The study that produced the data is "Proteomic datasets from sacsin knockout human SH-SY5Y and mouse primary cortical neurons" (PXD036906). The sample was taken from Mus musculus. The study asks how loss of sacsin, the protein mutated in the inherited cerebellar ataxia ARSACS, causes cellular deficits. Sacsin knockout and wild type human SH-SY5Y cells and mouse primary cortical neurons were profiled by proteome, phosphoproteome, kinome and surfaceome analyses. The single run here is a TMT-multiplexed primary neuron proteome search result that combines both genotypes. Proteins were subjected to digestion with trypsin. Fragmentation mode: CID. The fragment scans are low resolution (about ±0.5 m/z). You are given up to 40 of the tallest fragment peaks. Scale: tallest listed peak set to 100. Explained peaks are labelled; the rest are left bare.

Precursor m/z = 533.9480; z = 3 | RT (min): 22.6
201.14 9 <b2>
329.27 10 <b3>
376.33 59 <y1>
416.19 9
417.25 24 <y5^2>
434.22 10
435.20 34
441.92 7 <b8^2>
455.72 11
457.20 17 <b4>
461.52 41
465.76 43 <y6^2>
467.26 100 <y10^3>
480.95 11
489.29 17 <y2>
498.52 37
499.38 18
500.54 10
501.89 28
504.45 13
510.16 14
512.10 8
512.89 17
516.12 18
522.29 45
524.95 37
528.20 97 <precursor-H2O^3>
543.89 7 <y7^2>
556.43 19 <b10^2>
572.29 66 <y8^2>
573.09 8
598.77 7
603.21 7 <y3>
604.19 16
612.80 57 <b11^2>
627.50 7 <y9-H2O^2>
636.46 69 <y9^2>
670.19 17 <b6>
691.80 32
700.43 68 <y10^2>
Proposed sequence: AEQQGRPDDNLK[TMT6plex]
Chance of being right: 99%
Chemical formula: C63[13C]4H111N20[15N]O24
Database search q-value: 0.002
Protein match: Adenylate kinase isoenzyme 5 (Ak5, Q920P5)
Location: 258-269
Protein's organism: Mus musculus
Order taken from the database: A1-E2